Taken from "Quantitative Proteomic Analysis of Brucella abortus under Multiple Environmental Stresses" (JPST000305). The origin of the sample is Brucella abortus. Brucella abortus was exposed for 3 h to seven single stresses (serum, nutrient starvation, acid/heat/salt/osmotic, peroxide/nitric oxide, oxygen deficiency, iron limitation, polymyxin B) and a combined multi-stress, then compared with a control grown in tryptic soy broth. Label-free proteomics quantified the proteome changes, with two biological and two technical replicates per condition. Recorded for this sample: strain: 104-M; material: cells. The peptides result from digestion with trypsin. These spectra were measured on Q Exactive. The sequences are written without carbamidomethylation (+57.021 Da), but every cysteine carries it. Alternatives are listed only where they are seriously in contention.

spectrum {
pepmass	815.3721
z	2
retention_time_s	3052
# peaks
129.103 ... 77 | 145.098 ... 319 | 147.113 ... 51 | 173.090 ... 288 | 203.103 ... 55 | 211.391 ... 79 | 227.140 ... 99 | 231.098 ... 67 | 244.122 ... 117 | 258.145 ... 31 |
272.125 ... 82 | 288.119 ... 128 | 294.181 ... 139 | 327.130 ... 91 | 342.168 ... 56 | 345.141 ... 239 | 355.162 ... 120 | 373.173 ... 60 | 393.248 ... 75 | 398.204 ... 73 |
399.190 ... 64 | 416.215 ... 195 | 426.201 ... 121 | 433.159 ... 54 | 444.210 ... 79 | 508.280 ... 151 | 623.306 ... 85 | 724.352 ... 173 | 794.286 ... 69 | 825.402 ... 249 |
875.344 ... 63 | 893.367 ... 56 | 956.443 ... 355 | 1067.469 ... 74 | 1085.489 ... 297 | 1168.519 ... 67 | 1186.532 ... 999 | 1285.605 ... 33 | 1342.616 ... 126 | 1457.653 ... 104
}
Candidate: TADGVTEMTTDDVFK [99%]
Formula: C68H108N16O28S
Theoretical neutral mass: 1628.7240 Da
Explained intensity: 86%
Organism: Brucella abortus
Order taken from the database: T1-A2
Matched peaks:
147.11  y1
294.18  y2
393.25  y3
508.28  y4
623.31  y5
724.35  y6
825.40  y7
956.44  y8
1085.49  y9
1186.53  y10
1285.61  y11
1342.62  y12
1457.65  y13
173.09  b2
288.12  b3
345.14  b4
444.21  b5
129.10  y1-H2O
1067.47  y9-H2O
1168.52  y10-H2O
327.13  b4-H2O
426.20  b5-H2O
145.10  a2
416.22  a5
203.10  internal TT
231.10  internal TE
258.15  internal GVT
272.13  internal DGV
373.17  internal DGVT
433.16  internal TTDD